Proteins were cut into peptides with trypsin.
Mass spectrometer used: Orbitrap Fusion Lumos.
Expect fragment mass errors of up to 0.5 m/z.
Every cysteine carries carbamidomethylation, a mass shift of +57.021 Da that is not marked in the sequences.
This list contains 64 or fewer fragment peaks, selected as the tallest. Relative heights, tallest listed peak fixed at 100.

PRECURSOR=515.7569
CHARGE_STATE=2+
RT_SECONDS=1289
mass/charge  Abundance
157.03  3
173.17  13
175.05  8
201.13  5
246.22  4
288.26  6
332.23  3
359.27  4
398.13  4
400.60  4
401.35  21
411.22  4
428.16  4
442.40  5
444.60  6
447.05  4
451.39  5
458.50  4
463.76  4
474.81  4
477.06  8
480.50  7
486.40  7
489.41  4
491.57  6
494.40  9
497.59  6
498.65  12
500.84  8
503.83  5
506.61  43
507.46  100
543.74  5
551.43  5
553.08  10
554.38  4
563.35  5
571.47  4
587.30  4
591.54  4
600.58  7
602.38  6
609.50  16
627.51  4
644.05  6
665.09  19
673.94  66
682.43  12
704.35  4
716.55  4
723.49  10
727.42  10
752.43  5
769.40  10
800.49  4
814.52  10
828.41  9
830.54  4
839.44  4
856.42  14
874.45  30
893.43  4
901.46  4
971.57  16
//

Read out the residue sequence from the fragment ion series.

The uncharged mass of the precursor at m/z 515.7569 (2+) is 1029.499 Da.

Here is the y series, read from the C-terminus and starting from water plus a proton (19.018):
y1 175.05: +156.03 = R
y(n) 727.42: +552.37 = a gap of unknown composition
y(n) 874.45: +147.03 = F
What is left from the last y ion to MH+: 156.06 = R

b ladder, read from the N-terminal end, beginning with a proton (1.007):
b(n) 554.38: +553.37 = a gap of unknown composition
b(n) 682.43: +128.05 = K/Q
b(n) 769.40: +86.97 = S
b(n) 856.42: +87.02 = S
Gap between the last b ion and the whole peptide (MH+, less water): 156.08 = R

Given the precursor mass, the b ion at 554.38 and the y ion at 727.42 break bonds that are 250.29 apart: possibly H + L/I, or S + Y (order not shown)

Sequence with mass gaps: RF[250.29](K/Q)SSR.

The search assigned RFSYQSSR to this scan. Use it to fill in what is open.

Gap 250.29 -> SY (250.095)
Total: 1029.499 Da calculated, 1029.499 Da from the precursor.

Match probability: 99%
Fragment assignments: 175.05 y1 | 727.42 y6 | 874.45 y7 | 554.38 b4 | 682.43 b5 | 769.40 b6 | 856.42 b7 | 332.23 y3-NH3 | 752.43 b6-NH3 | 839.44 b7-NH3 | 828.41 a7 | 506.61 p-H2O²⁺